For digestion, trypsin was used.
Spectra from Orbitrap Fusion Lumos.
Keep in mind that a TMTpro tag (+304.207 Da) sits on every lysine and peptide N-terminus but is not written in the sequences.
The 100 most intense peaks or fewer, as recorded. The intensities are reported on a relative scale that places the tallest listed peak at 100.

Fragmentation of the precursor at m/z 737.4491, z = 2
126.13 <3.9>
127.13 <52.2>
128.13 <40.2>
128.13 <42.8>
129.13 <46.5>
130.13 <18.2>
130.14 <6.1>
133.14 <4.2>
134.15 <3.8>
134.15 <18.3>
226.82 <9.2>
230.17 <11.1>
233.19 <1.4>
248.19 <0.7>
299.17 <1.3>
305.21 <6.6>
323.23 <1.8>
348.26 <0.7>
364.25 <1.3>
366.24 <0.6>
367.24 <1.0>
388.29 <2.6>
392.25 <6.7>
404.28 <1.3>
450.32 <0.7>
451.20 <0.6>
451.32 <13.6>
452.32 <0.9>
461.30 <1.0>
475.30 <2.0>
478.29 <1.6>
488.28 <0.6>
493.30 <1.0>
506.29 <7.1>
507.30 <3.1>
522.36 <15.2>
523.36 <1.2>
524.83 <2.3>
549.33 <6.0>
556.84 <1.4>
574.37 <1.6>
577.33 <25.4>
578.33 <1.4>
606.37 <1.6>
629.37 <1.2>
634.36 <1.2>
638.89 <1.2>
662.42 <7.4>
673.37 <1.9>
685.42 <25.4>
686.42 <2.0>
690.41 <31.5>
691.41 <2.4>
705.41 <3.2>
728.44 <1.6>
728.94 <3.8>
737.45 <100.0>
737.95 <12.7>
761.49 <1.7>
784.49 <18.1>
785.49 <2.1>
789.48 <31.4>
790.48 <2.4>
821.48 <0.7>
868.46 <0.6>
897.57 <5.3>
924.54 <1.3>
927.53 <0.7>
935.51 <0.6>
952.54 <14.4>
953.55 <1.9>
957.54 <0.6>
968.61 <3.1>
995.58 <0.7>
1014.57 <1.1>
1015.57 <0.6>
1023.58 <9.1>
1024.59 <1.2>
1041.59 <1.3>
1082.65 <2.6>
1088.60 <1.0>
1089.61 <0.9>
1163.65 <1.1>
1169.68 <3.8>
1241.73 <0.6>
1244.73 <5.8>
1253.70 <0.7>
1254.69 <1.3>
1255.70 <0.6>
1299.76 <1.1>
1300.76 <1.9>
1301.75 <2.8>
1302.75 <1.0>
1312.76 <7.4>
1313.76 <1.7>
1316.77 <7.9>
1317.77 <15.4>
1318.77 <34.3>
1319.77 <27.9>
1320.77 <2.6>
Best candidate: SNAIVYAK, secure
Modifications: only the fixed ones
Calculated monoisotopic mass: 1472.8848 Da
Share of listed intensity explained: 77%
Cleavages seen: 7 of 7
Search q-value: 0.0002
Observed mass: 1472.884 Da
Order taken from the database: none
Ion assignments:
| m/z | ion |
|---|---|
| 126.13 | reporter ion |
| 127.13 | reporter ion |
| 128.13 | reporter ion |
| 128.13 | reporter ion |
| 129.13 | reporter ion |
| 130.13 | reporter ion |
| 130.14 | reporter ion |
| 133.14 | reporter ion |
| 134.15 | reporter ion |
| 134.15 | reporter ion |
| 299.17 | int NAI |
| 305.21 | cleaved tag |
| 364.25 | a1 |
| 392.25 | b1 |
| 451.32 | y1 |
| 452.32 | y1+i |
| 478.29 | a2 |
| 488.28 | b2-H2O |
| 506.29 | b2 |
| 522.36 | y2 |
| 523.36 | y2+i |
| 549.33 | a3 |
| 577.33 | b3 |
| 578.33 | b3+i |
| 662.42 | a4 |
| 685.42 | y3 |
| 686.42 | y3+i |
| 690.41 | b4 |
| 691.41 | b4+i |
| 728.44 | precursor-H2O^2 |
| 728.94 | precursor-NH3^2 |
| 737.45 | precursor^2 |
| 737.95 | precursor^2+i |
| 761.49 | a5 |
| 784.49 | y4 |
| 785.49 | y4+i |
| 789.48 | b5 |
| 790.48 | b5+i |
| 897.57 | y5 |
| 924.54 | a6 |
| 935.51 | b6-NH3 |
| 952.54 | b6 |
| 953.55 | b6+i |
| 968.61 | y6 |
| 995.58 | a7 |
| 1023.58 | b7 |
| 1024.59 | b7+i |
| 1082.65 | y7 |